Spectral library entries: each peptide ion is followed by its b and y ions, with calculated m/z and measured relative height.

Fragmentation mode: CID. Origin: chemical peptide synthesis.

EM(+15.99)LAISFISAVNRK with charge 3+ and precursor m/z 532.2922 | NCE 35
#1 209.132=1 <y3++>
#2 258.666=1 <y4++>
#3 277.085=1 <b2>
#4 294.185=1 <y5++>
#5 337.701=1 <y6++>
#6 390.169=1 <b3>
#7 394.243=1 <y7++>
#8 417.257=2 <y3>
#9 461.206=1 <b4>
#10 467.777=4 <y8++>
#11 511.293=100 <y9++>
#12 516.325=2 <y4>
#13 567.835=39 <y10++>
#14 574.291=1 <b5>
#15 587.362=1 <y5>
#16 603.354=56 <y11++>
#17 659.896=26 <y12++>
#18 661.323=1 <b6>
#19 674.394=1 <y6>
#20 724.882=1 <b13++>
#21 733.413=1 <y13++>
#22 787.478=1 <y7>
#23 808.391=1 <b7>
#24 921.475=1 <b8>
#25 934.547=1 <y8>
#26 1318.784=1 <y12>

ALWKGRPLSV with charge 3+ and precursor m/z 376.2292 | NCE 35
#1 118.086=3 <y1>
#2 185.128=10 <b2>
#3 205.118=2 <y2>
#4 250.155=1 <b4++>
#5 286.182=1 <y5++>
#6 318.202=1 <y3>
#7 371.208=1 <b3>
#8 378.740=1 <y7++>
#9 405.243=1 <b7++>
#10 415.255=1 <y4>
#11 461.785=12 <b8++>
#12 471.780=99 <y8++>
#13 499.303=1 <b4>
#14 505.301=100 <b9++>
#15 528.322=4 <y9++>
#16 556.324=1 <b5>
#17 571.356=1 <y5>
#18 628.378=1 <y6>
#19 712.425=1 <b6>
#20 756.473=1 <y7>

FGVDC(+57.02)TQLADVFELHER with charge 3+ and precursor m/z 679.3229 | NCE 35
#1 205.097=4 <b2>
#2 221.114=1 <y3++>
#3 277.656=1 <y4++>
#4 304.162=6 <y2>
#5 304.166=6 <b3>
#6 342.177=1 <y5++>
#7 415.711=4 <y6++>
#8 419.193=8 <b4>
#9 441.220=7 <y3>
#10 465.246=6 <y7++>
#11 522.759=3 <y8++>
#12 554.305=7 <y4>
#13 558.278=7 <y9++>
#14 579.223=2 <b5>
#15 614.820=7 <y10++>
#16 683.347=2 <y5>
#17 729.373=17 <y12++>
#18 808.329=3 <b7>
#19 809.388=39 <y13++>
#20 830.416=12 <y6>
#21 866.902=100 <y14++>
#22 866.904=100 <b15++>
#23 916.436=21 <y15++>
#24 921.413=2 <b8>
#25 929.484=3 <y7>
#26 931.425=3 <b16++>
#27 944.947=24 <y16++>
#28 992.451=1 <b9>
#29 1044.511=6 <y8>
#30 1107.478=6 <b10>
#31 1115.548=4 <y9>
#32 1206.546=3 <b11>
#33 1228.632=2 <y10>
#34 1353.614=1 <b12>
#35 1356.691=1 <y11>
#36 1482.657=1 <b13>
#37 1595.741=1 <b14>

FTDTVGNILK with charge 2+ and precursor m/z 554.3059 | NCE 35
#1 249.123=26 <b2>
#2 260.197=9 <y2>
#3 322.211=1 <y6++>
#4 364.150=15 <b3>
#5 373.281=3 <y3>
#6 430.248=1 <y8++>
#7 465.198=16 <b4>
#8 480.772=4 <y9++>
#9 487.324=9 <y4>
#10 544.345=91 <y5>
#11 564.266=11 <b5>
#12 621.288=3 <b6>
#13 643.414=37 <y6>
#14 735.331=2 <b7>
#15 744.461=29 <y7>
#16 848.415=4 <b8>
#17 859.488=100 <y8>
#18 960.536=15 <y9>
#19 961.499=16 <b9>

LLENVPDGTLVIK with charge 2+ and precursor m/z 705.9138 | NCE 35
#1 227.175=1 <b2>
#2 260.197=1 <y2>
#3 356.218=2 <b3>
#4 359.265=1 <y3>
#5 421.753=2 <y8++>
#6 470.261=2 <b4>
#7 471.287=1 <y9++>
#8 472.349=1 <y4>
#9 528.308=1 <y10++>
#10 569.329=37 <b5>
#11 573.397=1 <y5>
#12 592.830=4 <y11++>
#13 630.419=1 <y6>
#14 649.372=2 <y12++>
#15 666.382=1 <b6>
#16 745.445=1 <y7>
#17 781.409=1 <b7>
#18 838.430=1 <b8>
#19 842.498=100 <y8>
#20 939.478=1 <b9>
#21 941.567=5 <y9>
#22 1052.562=1 <b10>
#23 1055.609=8 <y10>
#24 1151.631=3 <b11>
#25 1184.652=6 <y11>
#26 1264.715=2 <b12>
#27 1297.736=1 <y12>

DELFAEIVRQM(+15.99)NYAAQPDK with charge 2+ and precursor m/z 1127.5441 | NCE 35
#1 358.161=4 <b3>
#2 359.193=47 <y3>
#3 487.251=5 <y4>
#4 505.229=4 <b4>
#5 527.237=2 <y9++>
#6 537.285=1 <b9++>
#7 558.288=18 <y5>
#8 576.266=4 <b5>
#9 591.266=1 <y10++>
#10 601.314=3 <b10++>
#11 629.325=17 <y6>
#12 669.317=3 <y11++>
#13 705.309=8 <b6>
#14 731.853=3 <b12++>
#15 775.393=9 <y13++>
#16 792.389=13 <y7>
#17 813.385=11 <b13++>
#18 818.393=9 <b7>
#19 839.914=5 <y14++>
#20 848.904=8 <b14++>
#21 875.433=12 <y15++>
#22 884.422=9 <b15++>
#23 906.432=17 <y8>
#24 917.461=12 <b8>
#25 948.451=11 <b16++>
#26 948.967=11 <y16++>
#27 996.978=13 <b17++>
#28 1005.509=31 <y17++>
#29 1053.467=15 <y9>
#30 1054.491=17 <b18++>
#31 1070.031=68 <y18++>
#32 1073.563=47 <b9>
#33 1181.526=6 <y10>
#34 1201.621=15 <b10>
#35 1337.627=16 <y11>
#36 1348.657=15 <b11>
#37 1436.695=8 <y12>
#38 1462.699=12 <b12>
#39 1549.779=5 <y13>
#40 1625.763=22 <b13>
#41 1678.822=4 <y14>
#42 1696.800=23 <b14>
#43 1749.859=4 <y15>
#44 1767.837=33 <b15>
#45 1895.896=100 <b16>
#46 1896.927=51 <y16>
#47 1992.948=1 <b17>

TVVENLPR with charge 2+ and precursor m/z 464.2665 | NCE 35
#1 175.119=1 <y1>
#2 201.123=37 <b2>
#3 272.172=23 <y2>
#4 300.192=8 <b3>
#5 364.208=28 <y6++>
#6 385.256=5 <y3>
#7 413.743=1 <y7++>
#8 429.234=5 <b4>
#9 499.299=13 <y4>
#10 543.277=2 <b5>
#11 628.341=26 <y5>
#12 656.361=6 <b6>
#13 727.410=100 <y6>
#14 753.414=1 <b7>
#15 826.478=1 <y7>

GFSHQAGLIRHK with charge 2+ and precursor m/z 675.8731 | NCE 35
#1 205.097=1 <b2>
#2 284.172=2 <y2>
#3 292.129=1 <b3>
#4 343.156=1 <b7++>
#5 362.235=1 <y6++>
#6 429.188=2 <b4>
#7 440.273=6 <y3>
#8 456.240=1 <b9++>
#9 530.312=9 <y9++>
#10 534.291=3 <b10++>
#11 553.357=6 <y4>
#12 557.247=9 <b5>
#13 602.820=22 <b11++>
#14 628.284=8 <b6>
#15 647.362=13 <y11++>
#16 666.441=100 <y5>
#17 685.305=1 <b7>
#18 723.462=10 <y6>
#19 794.500=15 <y7>
#20 798.389=4 <b8>
#21 911.473=7 <b9>
#22 922.558=7 <y8>
#23 1059.617=1 <y9>
#24 1067.574=7 <b10>
#25 1146.649=1 <y10>
#26 1204.633=3 <b11>

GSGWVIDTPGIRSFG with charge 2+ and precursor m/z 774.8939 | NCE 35
#1 223.108=1 <y2>
#2 310.140=3 <y3>
#3 367.203=1 <y7++>
#4 388.162=8 <b4>
#5 466.241=28 <y4>
#6 475.241=1 <y9++>
#7 487.230=24 <b5>
#8 531.783=1 <y10++>
#9 579.325=3 <y5>
#10 581.317=1 <y11++>
#11 600.314=21 <b6>
#12 620.328=3 <b12++>
#13 636.346=5 <y6>
#14 663.844=4 <b13++>
#15 674.356=5 <y12++>
#16 702.867=7 <y13++>
#17 715.341=20 <b7>
#18 733.399=100 <y7>
#19 737.378=22 <b14++>
#20 746.383=21 <y14++>
#21 816.389=35 <b8>
#22 834.447=47 <y8>
#23 913.441=2 <b9>
#24 949.474=68 <y9>
#25 970.463=2 <b10>
#26 1062.558=74 <y10>
#27 1083.547=16 <b11>
#28 1161.626=31 <y11>
#29 1239.648=6 <b12>
#30 1326.680=2 <b13>
#31 1347.706=1 <y12>
#32 1404.727=1 <y13>